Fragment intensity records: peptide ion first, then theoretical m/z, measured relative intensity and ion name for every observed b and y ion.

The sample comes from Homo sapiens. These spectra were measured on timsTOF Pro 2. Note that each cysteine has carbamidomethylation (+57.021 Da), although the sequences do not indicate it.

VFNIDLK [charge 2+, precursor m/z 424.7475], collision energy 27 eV
247.144:36 (b(2))
260.197:92 (y(2))
375.224:100 (y(3))
488.308:55 (y(4))
602.351:98 (y(5))
749.419:62 (y(6))

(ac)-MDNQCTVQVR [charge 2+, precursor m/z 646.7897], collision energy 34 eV
274.187:31 (y(2))
289.085:12 (b(2))
402.246:73 (y(3))
403.128:38 (b(3))
501.314:72 (y(4))
531.187:12 (b(4))
602.362:100 (y(5))
762.393:60 (y(6))
890.451:88 (y(7))
1004.494:44 (y(8))
1119.521:11 (y(9))

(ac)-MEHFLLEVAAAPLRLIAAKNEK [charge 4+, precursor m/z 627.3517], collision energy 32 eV
390.198:90 (y(3))
440.160:25 (b(3))
471.723:43 (b(7)^2)
518.293:38 (y(4))
587.228:100 (b(4))
626.890:64 (y(11)^2)
627.813:11 (b(11)^2)
660.367:40 (y(6))
662.409:66 (y(12)^2)
697.928:25 (y(13)^2)
700.312:25 (b(5))
733.446:96 (y(14)^2)
782.980:40 (y(15)^2)
813.396:33 (b(6))
942.439:24 (b(7))
1041.507:11 (b(8))

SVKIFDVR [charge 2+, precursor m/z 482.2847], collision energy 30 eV
274.187:56 (y(2))
389.214:24 (y(3))
428.287:21 (b(4))
536.283:69 (y(4))
649.367:100 (y(5))
690.382:76 (b(6))
777.462:46 (y(6))

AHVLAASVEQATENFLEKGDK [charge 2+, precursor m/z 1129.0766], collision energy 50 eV
421.256:41 (b(4))
447.256:36 (y(4))
492.293:68 (b(5))
563.330:77 (b(6))
576.299:39 (y(5))
650.362:38 (b(7))
878.473:42 (b(9))
1006.532:65 (b(10))
1077.569:15 (b(11))
1180.584:56 (y(10))
1251.622:100 (y(11))
1508.723:45 (y(13))
1694.823:47 (y(15))